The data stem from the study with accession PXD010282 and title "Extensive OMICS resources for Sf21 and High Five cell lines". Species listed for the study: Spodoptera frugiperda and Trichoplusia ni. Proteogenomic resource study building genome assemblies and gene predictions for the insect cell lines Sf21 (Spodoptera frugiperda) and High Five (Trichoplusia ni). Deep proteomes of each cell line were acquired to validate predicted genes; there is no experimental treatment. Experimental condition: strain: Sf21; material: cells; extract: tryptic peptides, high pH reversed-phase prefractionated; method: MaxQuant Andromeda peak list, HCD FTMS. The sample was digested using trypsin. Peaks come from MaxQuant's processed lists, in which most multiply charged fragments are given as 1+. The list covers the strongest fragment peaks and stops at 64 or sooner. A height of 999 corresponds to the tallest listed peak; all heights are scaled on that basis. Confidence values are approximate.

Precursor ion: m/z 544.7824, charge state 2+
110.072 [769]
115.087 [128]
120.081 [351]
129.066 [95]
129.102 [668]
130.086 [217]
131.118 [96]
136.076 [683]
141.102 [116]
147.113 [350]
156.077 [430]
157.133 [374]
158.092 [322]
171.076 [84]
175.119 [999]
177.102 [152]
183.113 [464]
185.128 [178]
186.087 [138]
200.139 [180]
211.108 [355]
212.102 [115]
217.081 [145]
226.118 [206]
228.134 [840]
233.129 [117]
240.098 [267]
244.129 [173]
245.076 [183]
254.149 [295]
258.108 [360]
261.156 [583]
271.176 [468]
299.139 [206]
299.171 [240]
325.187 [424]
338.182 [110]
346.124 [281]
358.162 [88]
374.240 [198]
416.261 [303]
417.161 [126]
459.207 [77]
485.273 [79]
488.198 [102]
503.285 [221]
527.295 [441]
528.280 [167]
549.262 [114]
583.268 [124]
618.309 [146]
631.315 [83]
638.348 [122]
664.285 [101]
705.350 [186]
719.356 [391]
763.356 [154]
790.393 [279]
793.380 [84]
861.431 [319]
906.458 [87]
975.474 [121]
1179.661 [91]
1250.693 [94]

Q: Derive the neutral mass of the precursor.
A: 1087.550 Da. Working: subtract the proton mass 1.00728 from the m/z, then multiply by 2.

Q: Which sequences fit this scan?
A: LNAATDEINK
Certainty: 99%

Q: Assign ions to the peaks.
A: 147.113 [y1]; 261.156 [y2]; 374.240 [y3]; 503.285 [y4]; 618.309 [y5]; 719.356 [y6]; 790.393 [y7]; 861.431 [y8]; 975.474 [y9]; 228.134 [b2]; 299.171 [b3]; 129.102 [y1-H2O]; 130.086 [y1-NH3]; 244.129 [y2-NH3]; 485.273 [y4-H2O]; 211.108 [b2-NH3]; 200.139 [a2]; 271.176 [a3]; 346.124 [int(TDE)]; 358.162 [int(DEI)]; 417.161 [int(ATDE)]; 459.207 [int(TDEI)]

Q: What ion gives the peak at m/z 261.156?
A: What appears at m/z 261.156 is y2, namely the last 2 residues (NK), charge 1+.